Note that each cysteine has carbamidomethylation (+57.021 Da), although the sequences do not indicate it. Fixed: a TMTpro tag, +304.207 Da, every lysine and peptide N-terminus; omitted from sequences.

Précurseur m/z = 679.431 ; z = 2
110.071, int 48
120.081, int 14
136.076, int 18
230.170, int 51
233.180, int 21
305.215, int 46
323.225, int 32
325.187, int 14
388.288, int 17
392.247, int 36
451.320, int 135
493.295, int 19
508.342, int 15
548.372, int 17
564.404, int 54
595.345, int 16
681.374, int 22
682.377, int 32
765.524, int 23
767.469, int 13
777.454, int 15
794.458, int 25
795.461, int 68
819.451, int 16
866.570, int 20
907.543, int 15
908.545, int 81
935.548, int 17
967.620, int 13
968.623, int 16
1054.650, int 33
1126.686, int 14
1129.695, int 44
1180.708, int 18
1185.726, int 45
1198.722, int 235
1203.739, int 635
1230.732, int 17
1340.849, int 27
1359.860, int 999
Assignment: STTSLLK
Chance of being right: 65%
Competing matches: n/a
Observed mass: 1356.847 Da
Annotated peaks: y1 +K at 451.320, y2 +L at 564.404, b1 +S at 392.247, b2 +T at 493.295, b4 +TS at 681.374, b5 +L at 794.458, b6 +L at 907.543, cleaved tag at 305.215

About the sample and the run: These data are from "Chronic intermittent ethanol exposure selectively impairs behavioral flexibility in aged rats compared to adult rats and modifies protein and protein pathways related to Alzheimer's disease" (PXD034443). Sample: Rattus norvegicus. Experimental condition: material: hippocampus; time: young adult (8 weeks old at start); tmt mix: ethanol gavage and water gavage rats; fraction: 13. Enzyme used for proteolysis: trypsin. Analysis was carried out on Q Exactive HF.